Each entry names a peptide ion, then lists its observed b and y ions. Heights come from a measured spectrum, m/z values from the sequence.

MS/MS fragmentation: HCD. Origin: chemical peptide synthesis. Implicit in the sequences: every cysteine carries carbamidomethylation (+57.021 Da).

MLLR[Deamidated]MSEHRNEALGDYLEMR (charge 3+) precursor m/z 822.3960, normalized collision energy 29
175.1190	4	y1
245.1318	46	b2
306.1594	21	y2
358.2159	11	b3
515.3010	3	b4
711.3494	18	y5
733.8564	13	y12(2+)
735.3530	23	b12(2+)
802.3859	41	y13(2+)
866.9072	10	y14(2+)
877.9193	3	b15(2+)
883.3978	25	y7
910.4232	55	y15(2+)
975.9435	100	y16(2+)
996.4819	9	y8
1054.4861	22	y17(2+)
1067.5190	9	y9
1080.5143	3	b18(2+)
1111.0281	30	y18(2+)
1167.5701	5	y19(2+)

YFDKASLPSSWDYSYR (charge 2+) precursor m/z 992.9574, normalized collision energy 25
554.2609	8	b4
588.2776	8	y4
625.2980	17	b5
712.3301	8	b6
780.3781	17	y13(2+)
825.4141	58	b7
837.8915	17	y14(2+)
1160.5007	100	y9
1273.5848	8	y10
1360.6168	25	y11
1431.6539	8	y12

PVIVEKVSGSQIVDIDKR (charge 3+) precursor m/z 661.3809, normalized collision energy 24
175.1190	21	y1
197.1284	63	b2
303.2139	67	y2
310.2125	24	b3
323.6796	3	y5(2+)
373.2138	8	y6(2+)
409.2809	15	b4
418.2408	5	y3
429.7558	7	y7(2+)
531.3250	13	y4
538.3235	8	b5
562.8192	21	b11(2+)
565.8118	6	y10(2+)
609.3279	15	y11(2+)
619.3611	24	b12(2+)
646.3519	42	y5
658.8621	12	y12(2+)
666.4185	5	b6
668.8954	14	b13(2+)
722.9095	12	y13(2+)
726.4089	13	b14(2+)
745.4203	43	y6
765.4869	5	b7
787.4308	49	y14(2+)
836.9650	41	y15(2+)
840.4644	22	b16(2+)
858.5043	12	y7
893.5071	100	y16(2+)
943.0413	12	y17(2+)
1124.6310	6	b11

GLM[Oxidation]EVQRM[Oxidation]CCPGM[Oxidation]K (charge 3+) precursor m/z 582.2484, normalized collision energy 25
147.1128	4	y1
171.1128	18	b2
318.1482	12	b3
415.7131	2	b7(2+)
447.1908	7	b4
448.2224	9	y4
536.2137	17	y8(2+)
546.2592	6	b5
569.2461	2	b9(2+)
600.2430	33	y9(2+)
608.2531	3	y5
649.2614	2	b10(2+)
649.7773	24	y10(2+)
674.3178	2	b6
714.2985	66	y11(2+)
768.2838	2	y6
787.8162	100	y12(2+)
915.3192	1	y7

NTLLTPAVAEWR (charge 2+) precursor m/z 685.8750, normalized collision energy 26
175.1190	1	y1
216.0979	24	b2
329.1819	30	b3
361.1983	4	y2
414.7218	5	y7(2+)
442.2660	15	b4
465.2456	4	y8(2+)
490.2408	2	y3
543.3137	12	b5
561.2780	6	y4
660.3464	3	y5
731.3835	2	y6
828.4363	100	y7
929.4839	68	y8
1042.5680	44	y9
1155.6521	15	y10

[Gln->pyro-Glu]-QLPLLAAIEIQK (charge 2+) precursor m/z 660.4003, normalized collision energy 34
147.1128	9	y1
225.1234	3	b2
275.1714	20	y2
322.1761	100	b3
388.2554	20	y3
435.2602	68	b4
517.2980	21	y4
548.3442	40	b5
619.3813	13	b6
630.3821	22	y5
690.4185	5	b7
701.4192	57	y6
772.4564	90	y7
885.5404	47	y8
998.6245	13	y9
1095.6772	2	y10

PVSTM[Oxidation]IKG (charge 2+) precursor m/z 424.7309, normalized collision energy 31
197.1284	48	b2
204.1343	49	y2
284.1605	14	b3
317.2183	15	y3
385.2082	23	b4
464.2537	15	y4
532.2436	22	b5
565.3014	12	y5
645.3276	6	b6
652.3334	100	y6
751.4019	53	y7

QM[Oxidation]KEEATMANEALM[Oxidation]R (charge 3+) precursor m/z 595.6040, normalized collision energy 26
175.1190	14	y1
276.1013	3	b2
322.1544	9	y2
375.1842	11	y6(2+)
410.7027	8	y7(2+)
417.6867	17	b7(2+)
435.2384	38	y3
476.2230	9	y8(2+)
483.2070	14	b8(2+)
506.2755	67	y4
518.7255	17	b9(2+)
575.7470	4	b10(2+)
635.3181	46	y5
640.2683	9	b11(2+)
732.3289	19	b13(2+)
733.3185	13	b6
749.3610	100	y6
755.3554	4	y13(2+)
820.3982	73	y7
834.3662	20	b7
951.4387	21	y8
1036.4438	4	b9

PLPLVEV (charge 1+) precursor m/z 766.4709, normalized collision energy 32
211.1441	100	b2
247.1288	4	y2
308.1969	20	b3
346.1973	15	y3
421.2809	33	b4
520.3494	20	b5
556.3341	82	y5
649.3920	8	b6
669.4182	5	y6

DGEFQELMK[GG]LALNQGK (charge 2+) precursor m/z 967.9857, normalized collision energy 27
147.1128	7	y1
173.0557	4	b2
204.1343	39	y2
302.0983	55	b3
332.1928	29	y3
446.2358	93	y4
449.1667	23	b4
559.3198	65	y5
577.2253	22	b5
630.3569	100	y6
706.2679	54	b6
743.4410	90	y7
743.9059	19	y12(2+)
817.4402	52	y13(2+)
819.3519	59	b7
881.9614	8	y14(2+)
910.4722	21	y15(2+)
950.3924	42	b8
985.5789	75	y8
1116.6194	94	y9
1192.5303	29	b9
1229.7035	74	y10
1305.6144	25	b10
1358.7461	65	y11
1376.6515	23	b11
1486.8046	25	y12
1489.7356	20	b12
1603.7784	6	b13

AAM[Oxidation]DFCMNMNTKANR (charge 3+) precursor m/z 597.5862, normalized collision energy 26
143.0815	16	b2
175.1190	5	y1
289.1619	2	y2
290.1169	9	b3
352.1959	2	y6(2+)
360.1990	7	y3
405.1439	5	b4
417.7162	4	y7(2+)
474.7376	12	y8(2+)
488.2939	1	y4
540.2579	20	y9(2+)
552.2123	4	b5
589.3416	1	y5
620.2732	61	y10(2+)
693.8074	46	y11(2+)
703.3846	6	y6
751.3209	100	y12(2+)
824.8386	47	y13(2+)
834.4250	5	y7
860.3571	4	y14(2+)
948.4680	6	y8
1079.5084	2	y9

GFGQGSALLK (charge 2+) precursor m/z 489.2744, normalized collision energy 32
147.1128	15	y1
205.0972	41	b2
260.1969	15	y2
262.1186	8	b3
358.7187	2	y7(2+)
373.2809	9	y3
390.1772	1	b4
444.3181	6	y4
460.7636	2	y9(2+)
531.3501	7	y5
588.3715	64	y6
716.4301	9	y7
773.4516	100	y8

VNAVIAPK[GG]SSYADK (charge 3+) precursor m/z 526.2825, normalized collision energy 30
147.1128	4	y1
214.1186	19	b2
262.1397	6	y2
285.1557	28	b3
333.1768	3	y3
384.2242	5	b4
456.7247	2	y7(2+)
496.2402	5	y4
497.3082	2	b5
505.2511	100	y8(2+)
540.7697	29	y9(2+)
568.3453	1	b6
583.2722	4	y5
597.3117	5	y10(2+)
646.8459	2	y11(2+)
670.3043	16	y6
682.3644	2	y12(2+)
739.3859	2	y13(2+)
912.4421	5	y7
1009.4949	34	y8
1080.5320	16	y9
1193.6161	7	y10